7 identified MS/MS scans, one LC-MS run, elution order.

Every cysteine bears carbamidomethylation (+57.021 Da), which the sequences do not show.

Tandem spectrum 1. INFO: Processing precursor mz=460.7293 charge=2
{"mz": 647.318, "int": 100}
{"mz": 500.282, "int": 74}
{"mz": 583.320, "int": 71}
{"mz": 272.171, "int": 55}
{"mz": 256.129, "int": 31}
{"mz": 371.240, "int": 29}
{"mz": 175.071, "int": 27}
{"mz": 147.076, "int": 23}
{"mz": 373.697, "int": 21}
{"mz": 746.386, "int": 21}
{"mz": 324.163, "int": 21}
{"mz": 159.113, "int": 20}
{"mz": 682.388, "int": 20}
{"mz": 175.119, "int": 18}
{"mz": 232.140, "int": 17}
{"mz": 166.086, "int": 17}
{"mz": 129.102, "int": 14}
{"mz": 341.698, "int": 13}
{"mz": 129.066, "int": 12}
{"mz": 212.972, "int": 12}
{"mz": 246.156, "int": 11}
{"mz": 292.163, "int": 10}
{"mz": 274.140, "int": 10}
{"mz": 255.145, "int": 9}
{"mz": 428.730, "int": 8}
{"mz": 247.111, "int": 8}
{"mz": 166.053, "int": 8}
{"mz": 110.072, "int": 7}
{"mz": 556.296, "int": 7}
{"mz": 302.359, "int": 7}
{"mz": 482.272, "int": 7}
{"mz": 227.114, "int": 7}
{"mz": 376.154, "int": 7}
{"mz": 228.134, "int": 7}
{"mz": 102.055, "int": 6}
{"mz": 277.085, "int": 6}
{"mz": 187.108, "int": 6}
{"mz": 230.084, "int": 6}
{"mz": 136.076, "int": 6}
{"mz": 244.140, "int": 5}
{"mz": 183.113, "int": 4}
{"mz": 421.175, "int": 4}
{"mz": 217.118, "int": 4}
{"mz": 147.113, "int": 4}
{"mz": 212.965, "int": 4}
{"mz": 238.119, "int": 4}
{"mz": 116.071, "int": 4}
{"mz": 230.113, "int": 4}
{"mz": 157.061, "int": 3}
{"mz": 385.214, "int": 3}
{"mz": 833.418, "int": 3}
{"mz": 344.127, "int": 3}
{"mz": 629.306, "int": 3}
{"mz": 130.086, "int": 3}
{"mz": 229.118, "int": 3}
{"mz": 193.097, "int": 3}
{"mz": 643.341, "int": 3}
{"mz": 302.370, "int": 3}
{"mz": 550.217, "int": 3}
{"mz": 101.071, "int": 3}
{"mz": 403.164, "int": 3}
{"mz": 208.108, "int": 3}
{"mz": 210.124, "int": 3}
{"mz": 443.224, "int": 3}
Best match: SSVM[Oxidation]EVPR
Estimated probability: 0.99
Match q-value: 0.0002
Source protein: Large ribosomal subunit protein uL5 (rplE, Q5ZYN1)
Protein positions: 26-33
Peptide ends: one end was not made by the enzyme
Stretches of unproven order: none
Annotation: 102.055 [immonium E], 147.076 [a(2)], 157.061 [b(2)-H2O], 159.113 [internal SV-CO], 175.071 [b(2)], 175.119 [y(1)], 187.108 [internal SV], 229.118 [internal EV], 247.111 [internal VM[Oxidation]], 255.145 [y(2)-NH3], 256.129 [b(3)-H2O], 272.171 [y(2)], 274.140 [b(3)], 277.085 [internal M[Oxidation]E], 292.163 [y(5)-CH4SO(2+)], 324.163 [y(5)(2+)], 341.698 [y(6)-CH4SO(2+)], 371.240 [y(3)], 373.697 [y(6)(2+)], 376.154 [internal VM[Oxidation]E], 403.164 [b(4)-H2O], 421.175 [b(4)], 428.730 [prec-CH4SO(2+)], 482.272 [y(4)-H2O], 500.282 [y(4)], 550.217 [b(5)], 583.320 [y(5)-CH4SO], 629.306 [y(5)-H2O], 647.318 [y(5)], 682.388 [y(6)-CH4SO], 746.386 [y(6)], 833.418 [y(7)]

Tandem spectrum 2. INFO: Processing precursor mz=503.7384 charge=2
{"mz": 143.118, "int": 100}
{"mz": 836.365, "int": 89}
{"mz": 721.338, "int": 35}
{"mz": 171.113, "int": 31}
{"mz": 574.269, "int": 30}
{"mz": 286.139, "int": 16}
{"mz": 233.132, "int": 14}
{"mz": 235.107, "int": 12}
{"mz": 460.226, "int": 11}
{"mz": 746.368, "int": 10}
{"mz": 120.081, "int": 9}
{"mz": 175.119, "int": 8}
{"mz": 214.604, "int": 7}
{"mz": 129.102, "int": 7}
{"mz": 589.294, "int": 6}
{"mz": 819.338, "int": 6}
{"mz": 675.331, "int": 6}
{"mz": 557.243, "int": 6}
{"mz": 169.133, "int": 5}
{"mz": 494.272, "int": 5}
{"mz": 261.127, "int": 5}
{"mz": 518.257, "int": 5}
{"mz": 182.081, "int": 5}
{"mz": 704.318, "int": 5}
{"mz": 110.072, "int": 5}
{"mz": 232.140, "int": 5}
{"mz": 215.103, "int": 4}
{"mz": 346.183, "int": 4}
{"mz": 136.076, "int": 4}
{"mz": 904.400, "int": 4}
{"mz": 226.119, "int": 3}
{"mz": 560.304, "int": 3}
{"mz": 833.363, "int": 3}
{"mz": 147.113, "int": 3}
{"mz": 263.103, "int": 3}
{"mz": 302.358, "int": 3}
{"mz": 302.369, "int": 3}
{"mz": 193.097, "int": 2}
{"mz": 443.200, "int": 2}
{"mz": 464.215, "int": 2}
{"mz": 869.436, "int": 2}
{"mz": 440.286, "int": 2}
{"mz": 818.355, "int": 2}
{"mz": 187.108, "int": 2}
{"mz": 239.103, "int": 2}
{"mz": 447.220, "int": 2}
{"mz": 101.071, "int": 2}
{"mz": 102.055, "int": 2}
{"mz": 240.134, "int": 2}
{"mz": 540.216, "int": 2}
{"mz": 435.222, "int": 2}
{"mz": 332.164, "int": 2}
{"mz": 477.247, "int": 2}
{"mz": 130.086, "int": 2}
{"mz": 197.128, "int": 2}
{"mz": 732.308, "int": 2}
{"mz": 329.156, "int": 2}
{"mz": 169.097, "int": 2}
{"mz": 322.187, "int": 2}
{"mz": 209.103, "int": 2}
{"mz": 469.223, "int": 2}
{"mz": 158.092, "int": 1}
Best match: AVDFNNNGR
Estimated probability: 0.99
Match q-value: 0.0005
Peptide ends: one end was not made by the enzyme
Stretches of unproven order: A1-V2
Annotation: 120.081 [immonium F], 143.118 [a(2)], 158.092 [y(1)-NH3], 171.113 [b(2)], 175.119 [y(1)], 187.108 [internal VD-CO], 215.103 [internal VD], 232.140 [y(2)], 235.107 [internal DF-CO], 263.103 [internal DF], 286.139 [b(3)], 329.156 [y(3)-NH3], 346.183 [y(3)], 443.200 [y(4)-NH3], 460.226 [y(4)], 557.243 [y(5)-NH3], 574.269 [y(5)], 704.318 [y(6)-NH3], 721.338 [y(6)], 818.355 [y(7)-H2O], 819.338 [y(7)-NH3], 836.365 [y(7)]

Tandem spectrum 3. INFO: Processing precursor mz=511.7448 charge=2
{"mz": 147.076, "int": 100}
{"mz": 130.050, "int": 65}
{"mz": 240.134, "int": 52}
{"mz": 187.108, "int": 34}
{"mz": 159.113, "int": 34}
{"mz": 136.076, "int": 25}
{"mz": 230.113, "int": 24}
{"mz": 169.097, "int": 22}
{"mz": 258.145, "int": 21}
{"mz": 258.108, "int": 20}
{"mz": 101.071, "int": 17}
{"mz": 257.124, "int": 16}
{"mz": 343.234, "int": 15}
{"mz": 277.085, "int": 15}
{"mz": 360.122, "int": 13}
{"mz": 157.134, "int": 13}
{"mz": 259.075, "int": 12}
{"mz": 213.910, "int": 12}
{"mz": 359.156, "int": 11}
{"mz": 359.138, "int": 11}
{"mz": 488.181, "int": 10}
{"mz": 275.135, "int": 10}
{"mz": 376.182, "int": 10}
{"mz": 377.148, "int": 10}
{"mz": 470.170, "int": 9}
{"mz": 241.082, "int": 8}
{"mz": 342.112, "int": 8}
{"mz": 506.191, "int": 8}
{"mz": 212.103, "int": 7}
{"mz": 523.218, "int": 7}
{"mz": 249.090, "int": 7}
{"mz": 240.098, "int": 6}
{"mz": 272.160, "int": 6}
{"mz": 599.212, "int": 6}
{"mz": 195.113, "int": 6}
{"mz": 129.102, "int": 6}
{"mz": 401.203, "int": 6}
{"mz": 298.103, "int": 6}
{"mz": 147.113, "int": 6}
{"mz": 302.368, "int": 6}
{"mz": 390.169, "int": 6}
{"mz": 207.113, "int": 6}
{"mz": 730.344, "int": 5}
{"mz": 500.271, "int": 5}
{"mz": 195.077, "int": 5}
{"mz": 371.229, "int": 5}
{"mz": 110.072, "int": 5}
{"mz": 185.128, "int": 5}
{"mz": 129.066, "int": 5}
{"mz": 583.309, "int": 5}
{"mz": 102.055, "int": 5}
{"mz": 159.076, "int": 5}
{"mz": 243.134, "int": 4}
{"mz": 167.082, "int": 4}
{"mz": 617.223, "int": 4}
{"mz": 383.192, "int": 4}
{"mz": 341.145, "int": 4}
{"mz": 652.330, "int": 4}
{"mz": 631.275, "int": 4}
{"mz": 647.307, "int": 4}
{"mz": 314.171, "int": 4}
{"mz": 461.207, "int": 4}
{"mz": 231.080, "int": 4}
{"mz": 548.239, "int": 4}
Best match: VSAIEM[Oxidation]TQQ
Estimated probability: 0.99
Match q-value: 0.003
Peptide ends: one end was not made by the enzyme
Stretches of unproven order: V1-S2
Annotation: 101.071 [immonium Q], 102.055 [immonium E], 129.066 [y(1)-H2O], 130.050 [y(1)-NH3], 147.076 [y(1)], 157.134 [internal AI-CO], 159.076 [internal SA], 159.113 [a(2)], 169.097 [b(2)-H2O], 185.128 [internal AI], 187.108 [b(2)], 212.103 [internal TQ-H2O], 230.113 [internal TQ], 231.080 [internal M[Oxidation]T-H2O], 240.134 [b(3)-H2O], 243.134 [internal IE], 249.090 [internal M[Oxidation]T], 257.124 [y(2)-H2O], 258.108 [y(2)-NH3], 258.145 [b(3)], 259.075 [internal EM[Oxidation]-H2O], 272.160 [internal SAI], 275.135 [y(2)], 277.085 [internal EM[Oxidation]], 314.171 [internal AIE], 343.234 [a(4)], 359.138 [internal M[Oxidation]TQ-H2O], 359.156 [y(3)-NH3], 371.229 [b(4)], 376.182 [y(3)], 377.148 [internal M[Oxidation]TQ], 390.169 [internal IEM[Oxidation]], 401.203 [internal SAIE], 461.207 [internal AIEM[Oxidation]], 500.271 [b(5)], 506.191 [y(4)-NH3], 523.218 [y(4)], 583.309 [b(6)-CH4SO], 647.307 [b(6)], 730.344 [b(7)-H2O]

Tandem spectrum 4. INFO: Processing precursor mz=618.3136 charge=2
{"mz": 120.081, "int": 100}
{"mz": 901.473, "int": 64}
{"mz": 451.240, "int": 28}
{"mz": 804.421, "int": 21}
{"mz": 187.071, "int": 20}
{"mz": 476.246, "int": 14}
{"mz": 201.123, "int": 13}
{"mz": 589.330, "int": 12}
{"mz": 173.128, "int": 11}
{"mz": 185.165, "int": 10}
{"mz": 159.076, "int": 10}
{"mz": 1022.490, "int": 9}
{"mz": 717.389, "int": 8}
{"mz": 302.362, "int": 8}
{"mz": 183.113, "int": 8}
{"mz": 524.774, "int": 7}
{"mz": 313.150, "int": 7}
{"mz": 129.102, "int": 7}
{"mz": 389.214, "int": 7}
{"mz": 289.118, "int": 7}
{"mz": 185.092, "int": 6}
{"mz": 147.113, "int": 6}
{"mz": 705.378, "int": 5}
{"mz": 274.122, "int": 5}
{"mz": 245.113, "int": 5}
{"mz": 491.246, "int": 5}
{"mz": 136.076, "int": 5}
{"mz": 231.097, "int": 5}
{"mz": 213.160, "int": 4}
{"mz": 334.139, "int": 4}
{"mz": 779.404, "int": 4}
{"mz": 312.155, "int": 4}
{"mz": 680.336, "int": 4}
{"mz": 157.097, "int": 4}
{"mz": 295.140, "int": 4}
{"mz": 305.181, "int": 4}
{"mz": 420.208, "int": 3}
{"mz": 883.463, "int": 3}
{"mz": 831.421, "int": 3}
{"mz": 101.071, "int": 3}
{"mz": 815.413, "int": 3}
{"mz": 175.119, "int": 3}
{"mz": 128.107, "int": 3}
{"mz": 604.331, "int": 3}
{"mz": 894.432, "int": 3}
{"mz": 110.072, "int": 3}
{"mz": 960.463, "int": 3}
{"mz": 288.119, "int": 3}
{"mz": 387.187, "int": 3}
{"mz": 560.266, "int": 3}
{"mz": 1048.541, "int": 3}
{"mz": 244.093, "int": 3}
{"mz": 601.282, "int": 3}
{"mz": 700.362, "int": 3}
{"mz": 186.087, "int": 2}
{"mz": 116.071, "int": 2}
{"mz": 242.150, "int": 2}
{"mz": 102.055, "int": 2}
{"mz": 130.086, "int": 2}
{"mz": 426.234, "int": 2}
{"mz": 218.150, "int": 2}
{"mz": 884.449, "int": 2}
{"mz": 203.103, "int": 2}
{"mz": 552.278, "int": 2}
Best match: DAFPSQLSGGQK as its M+1 isotope
Estimated probability: 0.90
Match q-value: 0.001
Source protein: Methionine import ATP-binding protein MetN (metN, Q5ZUG5)
Protein positions: 131-142
Stretches of unproven order: D1-A2, G9-Q11
Annotation: 101.071 [immonium Q], 120.081 [immonium F], 129.102 [y(1)-H2O], 130.086 [y(1)-NH3], 147.113 [y(1)], 157.097 [internal PS-CO], 159.076 [a(2)], 173.128 [internal LS-CO], 183.113 [internal LS-H2O], 185.092 [internal PS], 186.087 [internal GQ], 187.071 [b(2)], 201.123 [internal LS], 242.150 [internal QL], 295.140 [internal PSQ-H2O], 313.150 [internal PSQ], 334.139 [b(3)], 389.214 [y(4)], 426.234 [internal PSQL], 451.240 [y(9)(2+)], 476.246 [y(5)], 524.774 [y(10)(2+)], 589.330 [y(6)], 700.362 [y(7)-NH3], 717.389 [y(7)], 804.421 [y(8)], 883.463 [y(9)-H2O], 884.449 [y(9)-NH3], 901.473 [y(9)], 1048.541 [y(10)]

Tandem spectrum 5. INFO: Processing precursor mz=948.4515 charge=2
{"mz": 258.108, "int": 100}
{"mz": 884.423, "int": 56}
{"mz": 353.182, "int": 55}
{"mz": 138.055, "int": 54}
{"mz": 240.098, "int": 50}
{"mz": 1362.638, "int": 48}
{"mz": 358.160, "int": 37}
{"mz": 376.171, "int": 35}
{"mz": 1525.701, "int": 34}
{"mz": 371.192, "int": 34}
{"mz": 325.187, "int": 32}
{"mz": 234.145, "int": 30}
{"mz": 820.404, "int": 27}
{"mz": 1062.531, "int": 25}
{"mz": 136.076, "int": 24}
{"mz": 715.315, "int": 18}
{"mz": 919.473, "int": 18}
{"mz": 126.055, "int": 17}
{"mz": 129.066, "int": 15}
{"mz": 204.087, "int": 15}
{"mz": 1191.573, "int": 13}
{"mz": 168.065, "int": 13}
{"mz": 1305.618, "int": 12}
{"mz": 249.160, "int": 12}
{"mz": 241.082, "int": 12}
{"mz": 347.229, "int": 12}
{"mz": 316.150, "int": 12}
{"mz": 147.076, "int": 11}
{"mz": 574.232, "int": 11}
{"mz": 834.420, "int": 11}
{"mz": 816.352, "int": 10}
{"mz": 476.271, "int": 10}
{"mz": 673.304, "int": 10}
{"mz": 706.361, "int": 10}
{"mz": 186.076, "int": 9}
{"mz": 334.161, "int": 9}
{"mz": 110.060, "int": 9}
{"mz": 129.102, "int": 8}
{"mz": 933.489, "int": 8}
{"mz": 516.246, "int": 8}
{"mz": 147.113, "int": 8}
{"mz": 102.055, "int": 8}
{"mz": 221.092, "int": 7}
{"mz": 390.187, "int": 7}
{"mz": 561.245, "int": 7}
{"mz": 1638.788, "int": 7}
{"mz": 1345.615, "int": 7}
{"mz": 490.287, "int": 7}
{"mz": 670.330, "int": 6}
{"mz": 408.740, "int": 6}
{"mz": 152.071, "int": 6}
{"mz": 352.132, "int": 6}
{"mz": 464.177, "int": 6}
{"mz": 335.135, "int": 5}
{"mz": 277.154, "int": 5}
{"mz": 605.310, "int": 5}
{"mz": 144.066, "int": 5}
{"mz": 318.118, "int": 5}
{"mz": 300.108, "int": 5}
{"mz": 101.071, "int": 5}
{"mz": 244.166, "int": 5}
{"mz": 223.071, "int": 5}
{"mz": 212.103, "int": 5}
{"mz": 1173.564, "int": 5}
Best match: EQIYGNEE[Methyl]VNTEEISK
Estimated probability: 0.90
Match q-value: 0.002
Stretches of unproven order: E1-Q2
Annotation: 101.071 [immonium Q], 102.055 [a(1)], 129.102 [y(1)-H2O], 136.076 [immonium Y], 147.113 [y(1)], 221.092 [internal YG], 234.145 [y(2)], 240.098 [b(2)-H2O], 241.082 [b(2)-NH3], 249.160 [internal IY-CO], 258.108 [b(2)], 277.154 [internal IY], 335.135 [internal YGN], 347.229 [y(3)], 353.182 [b(3)-H2O], 371.192 [b(3)], 464.177 [internal YGNE], 476.271 [y(4)], 516.246 [b(4)-H2O], 605.310 [y(5)], 673.304 [y(12)-NH3(2+)], 706.361 [y(6)], 816.352 [b(7)-H2O], 820.404 [y(7)], 919.473 [y(8)], 1062.531 [y(9)], 1173.564 [y(10)-H2O], 1191.573 [y(10)], 1305.618 [y(11)], 1345.615 [y(12)-NH3], 1362.638 [y(12)], 1525.701 [y(13)], 1638.788 [y(14)]

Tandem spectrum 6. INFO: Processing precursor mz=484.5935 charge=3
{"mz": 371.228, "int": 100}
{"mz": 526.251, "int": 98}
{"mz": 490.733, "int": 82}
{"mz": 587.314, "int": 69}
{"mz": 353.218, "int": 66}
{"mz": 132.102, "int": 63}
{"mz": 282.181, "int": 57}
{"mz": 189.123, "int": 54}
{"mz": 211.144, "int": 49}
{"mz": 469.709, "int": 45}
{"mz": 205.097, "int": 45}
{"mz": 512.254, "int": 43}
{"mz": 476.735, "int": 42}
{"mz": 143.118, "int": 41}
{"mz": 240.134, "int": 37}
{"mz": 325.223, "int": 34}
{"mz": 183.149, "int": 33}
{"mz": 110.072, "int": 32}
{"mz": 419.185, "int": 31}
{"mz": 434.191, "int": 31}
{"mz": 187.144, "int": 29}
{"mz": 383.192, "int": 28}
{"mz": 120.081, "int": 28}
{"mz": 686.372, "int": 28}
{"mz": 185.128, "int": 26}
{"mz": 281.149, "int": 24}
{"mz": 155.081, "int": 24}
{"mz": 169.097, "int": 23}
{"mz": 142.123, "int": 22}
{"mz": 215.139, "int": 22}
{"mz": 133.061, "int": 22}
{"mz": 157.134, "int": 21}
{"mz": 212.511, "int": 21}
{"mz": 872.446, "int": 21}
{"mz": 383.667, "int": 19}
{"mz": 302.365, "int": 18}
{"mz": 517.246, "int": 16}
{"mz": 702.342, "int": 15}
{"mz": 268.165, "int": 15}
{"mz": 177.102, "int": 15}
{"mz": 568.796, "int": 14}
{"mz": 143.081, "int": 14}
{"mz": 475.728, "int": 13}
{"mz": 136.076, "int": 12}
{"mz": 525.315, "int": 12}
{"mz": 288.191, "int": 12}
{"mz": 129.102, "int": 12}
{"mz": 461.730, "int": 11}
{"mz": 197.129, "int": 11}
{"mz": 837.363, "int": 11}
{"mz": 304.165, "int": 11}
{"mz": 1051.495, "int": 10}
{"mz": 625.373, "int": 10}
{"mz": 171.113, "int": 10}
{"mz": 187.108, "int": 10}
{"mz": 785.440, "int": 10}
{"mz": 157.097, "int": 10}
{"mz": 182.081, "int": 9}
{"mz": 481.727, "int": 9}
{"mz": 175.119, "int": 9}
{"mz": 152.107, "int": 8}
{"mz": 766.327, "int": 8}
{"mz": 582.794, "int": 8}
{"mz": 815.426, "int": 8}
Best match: LTAYHEAGHAIVGL
Estimated probability: 0.90
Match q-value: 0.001
Source protein: ATP-dependent zinc metalloprotease FtsH (ftsH, A0AAN5T7W4)
Protein positions: 414-427
Peptide ends: one end was not made by the enzyme
Stretches of unproven order: L1-T2, A3-H9
Annotation: 110.072 [immonium H], 132.102 [y(1)], 136.076 [immonium Y], 171.113 [y(2)-H2O], 187.144 [a(2)], 189.123 [y(2)], 197.129 [b(2)-H2O], 215.139 [b(2)], 268.165 [b(3)-H2O], 288.191 [y(3)], 481.727 [b(9)-H2O(2+)], 490.733 [b(9)(2+)], 517.246 [b(10)-H2O(2+)], 526.251 [b(10)(2+)], 582.794 [b(11)(2+)], 1051.495 [b(10)]

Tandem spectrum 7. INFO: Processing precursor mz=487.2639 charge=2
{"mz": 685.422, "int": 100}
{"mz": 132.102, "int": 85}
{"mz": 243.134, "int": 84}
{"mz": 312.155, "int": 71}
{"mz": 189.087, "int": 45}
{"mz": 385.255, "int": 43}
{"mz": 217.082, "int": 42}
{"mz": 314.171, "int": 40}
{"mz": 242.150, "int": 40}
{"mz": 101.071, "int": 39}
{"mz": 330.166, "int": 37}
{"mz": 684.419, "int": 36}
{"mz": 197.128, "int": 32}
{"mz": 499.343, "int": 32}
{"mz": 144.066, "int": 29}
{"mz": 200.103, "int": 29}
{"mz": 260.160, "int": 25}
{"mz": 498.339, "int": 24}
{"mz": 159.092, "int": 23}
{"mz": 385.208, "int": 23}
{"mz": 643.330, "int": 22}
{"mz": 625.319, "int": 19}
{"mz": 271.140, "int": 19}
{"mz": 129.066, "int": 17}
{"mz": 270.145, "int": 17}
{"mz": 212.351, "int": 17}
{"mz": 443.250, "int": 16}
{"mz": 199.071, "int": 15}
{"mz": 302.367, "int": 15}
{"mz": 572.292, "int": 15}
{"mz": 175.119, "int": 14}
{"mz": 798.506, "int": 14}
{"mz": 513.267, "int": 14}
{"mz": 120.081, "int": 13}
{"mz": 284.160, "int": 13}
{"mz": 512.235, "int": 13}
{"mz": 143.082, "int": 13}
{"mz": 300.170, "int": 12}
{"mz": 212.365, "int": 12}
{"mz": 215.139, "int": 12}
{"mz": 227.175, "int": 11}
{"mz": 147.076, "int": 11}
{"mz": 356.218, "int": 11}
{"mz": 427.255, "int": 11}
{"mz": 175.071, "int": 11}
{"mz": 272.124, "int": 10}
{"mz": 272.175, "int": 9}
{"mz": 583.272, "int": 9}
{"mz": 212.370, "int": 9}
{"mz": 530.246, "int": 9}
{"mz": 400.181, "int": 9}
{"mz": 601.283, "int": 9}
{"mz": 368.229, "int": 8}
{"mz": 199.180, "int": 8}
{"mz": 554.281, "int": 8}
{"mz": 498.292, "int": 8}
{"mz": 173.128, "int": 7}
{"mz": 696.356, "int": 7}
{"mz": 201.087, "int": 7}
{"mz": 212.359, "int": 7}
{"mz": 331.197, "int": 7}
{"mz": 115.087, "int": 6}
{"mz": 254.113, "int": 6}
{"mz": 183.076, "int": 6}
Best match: DTIIEAAQL
Estimated probability: 0.99
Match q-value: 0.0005
Peptide ends: one end was not made by the enzyme
Stretches of unproven order: D1-T2
Annotation: 101.071 [immonium Q], 115.087 [internal AA-CO], 132.102 [y(1)], 143.082 [internal AA], 183.076 [internal EA-H2O], 189.087 [a(2)], 197.128 [internal TI-H2O], 199.071 [b(2)-H2O], 199.180 [internal II-CO], 200.103 [internal AQ], 201.087 [internal EA], 215.139 [internal TI], 217.082 [b(2)], 227.175 [internal II], 242.150 [y(2)-H2O], 243.134 [y(2)-NH3], 254.113 [internal EAA-H2O], 260.160 [y(2)], 271.140 [internal AAQ], 272.124 [internal EAA], 312.155 [b(3)-H2O], 314.171 [y(3)-NH3], 330.166 [b(3)], 331.197 [y(3)], 356.218 [internal IIE], 385.208 [y(4)-NH3], 400.181 [internal EAAQ], 427.255 [internal IIEA], 443.250 [b(4)], 513.267 [y(5)-H2O], 554.281 [b(5)-H2O], 572.292 [b(5)], 625.319 [b(6)-H2O], 643.330 [b(6)], 696.356 [b(7)-H2O]

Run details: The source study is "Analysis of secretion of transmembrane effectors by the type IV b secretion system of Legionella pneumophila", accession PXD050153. Taxon: Legionella pneumophila. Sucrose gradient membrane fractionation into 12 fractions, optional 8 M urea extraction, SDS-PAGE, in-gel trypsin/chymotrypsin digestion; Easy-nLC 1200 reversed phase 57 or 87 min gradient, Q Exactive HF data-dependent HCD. Enzyme: trypsin. Fragmentation method: HCD.